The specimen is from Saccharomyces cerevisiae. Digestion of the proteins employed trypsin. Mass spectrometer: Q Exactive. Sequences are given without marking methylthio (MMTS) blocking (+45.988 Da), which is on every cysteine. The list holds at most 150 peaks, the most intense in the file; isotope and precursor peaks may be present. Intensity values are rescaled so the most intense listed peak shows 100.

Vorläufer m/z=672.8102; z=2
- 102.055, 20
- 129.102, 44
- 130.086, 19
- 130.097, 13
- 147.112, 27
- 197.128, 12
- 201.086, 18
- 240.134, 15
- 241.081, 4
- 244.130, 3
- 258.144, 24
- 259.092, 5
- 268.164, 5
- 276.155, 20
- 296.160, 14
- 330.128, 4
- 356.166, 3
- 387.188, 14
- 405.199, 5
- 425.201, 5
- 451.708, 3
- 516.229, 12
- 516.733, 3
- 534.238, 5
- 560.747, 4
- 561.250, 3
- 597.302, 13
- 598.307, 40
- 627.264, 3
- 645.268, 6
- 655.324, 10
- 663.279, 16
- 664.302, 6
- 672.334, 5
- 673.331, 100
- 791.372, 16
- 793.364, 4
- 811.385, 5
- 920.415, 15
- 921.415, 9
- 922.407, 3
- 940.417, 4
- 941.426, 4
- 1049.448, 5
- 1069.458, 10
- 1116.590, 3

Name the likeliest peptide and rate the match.
#1 (pyro)-QLAEEKEEEEK (secure, 99%)

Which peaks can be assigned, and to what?
- Imm-E, 102.055
- y1-H2O+, 129.102
- y1-NH3+, 130.086
- y1+, 147.112
- a2+, 197.128
- int AE, 201.086
- int EE-H2O, 241.081
- y2-H2O+, 258.144
- int EE, 259.092
- a3+, 268.164
- y2+, 276.155
- b3+, 296.160
- int AEE, 330.128
- y3-H2O+, 387.188
- y3+, 405.199
- b4+, 425.201
- y7-H2O++, 451.708
- y4-H2O+, 516.229
- y4+, 534.238
- y9++, 560.747
- y9++ isotope, 561.250
- y5-H2O+, 645.268
- y5+, 663.279
- parent-NH3++, 664.302
- y6+, 791.372
- b7-H2O+, 793.364
- b7+, 811.385
- y7+, 920.415
- y7+ isotope, 921.415
- b8-H2O+, 922.407
- b8+, 940.417
- b8+ isotope, 941.426
- y8+, 1049.448
- b9+, 1069.458